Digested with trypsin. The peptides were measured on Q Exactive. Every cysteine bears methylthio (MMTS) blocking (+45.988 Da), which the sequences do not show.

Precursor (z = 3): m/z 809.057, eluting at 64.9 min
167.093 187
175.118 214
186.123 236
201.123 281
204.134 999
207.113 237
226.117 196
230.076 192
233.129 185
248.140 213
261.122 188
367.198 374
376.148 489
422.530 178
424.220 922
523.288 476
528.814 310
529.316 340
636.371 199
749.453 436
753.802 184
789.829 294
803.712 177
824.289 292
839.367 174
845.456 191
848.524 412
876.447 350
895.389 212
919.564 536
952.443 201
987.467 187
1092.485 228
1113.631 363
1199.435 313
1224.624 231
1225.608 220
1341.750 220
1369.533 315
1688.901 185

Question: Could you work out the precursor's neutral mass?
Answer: From (m/z − 1.00728) × 3 we get 2424.149 Da.

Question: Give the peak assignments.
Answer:
186.123	y2-H2O
204.134	y2
226.117	b2-NH3
230.076	ND internal
233.129	PY-CO internal
261.122	PY internal
367.198	y3
376.148	PYD internal
424.220	y4
523.288	y5
528.814	y10++
529.316	y10++ M+1
636.371	y6
749.453	y7
753.802	b13++
824.289	b7
848.524	y8
895.389	b16++
919.564	y9
1113.631	y11
1199.435	b10
1341.750	y13
1369.533	b12
1688.901	y16

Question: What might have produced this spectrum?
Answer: KNDETCSPYDLGHAVLLVGYGK
Posterior probability: 0.99
Next best: none

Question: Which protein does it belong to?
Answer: Cathepsin L1-like (LOC103521261, A0A1S3DMP2), residues 303 to 324 (other genes whose proteins hold it: 4).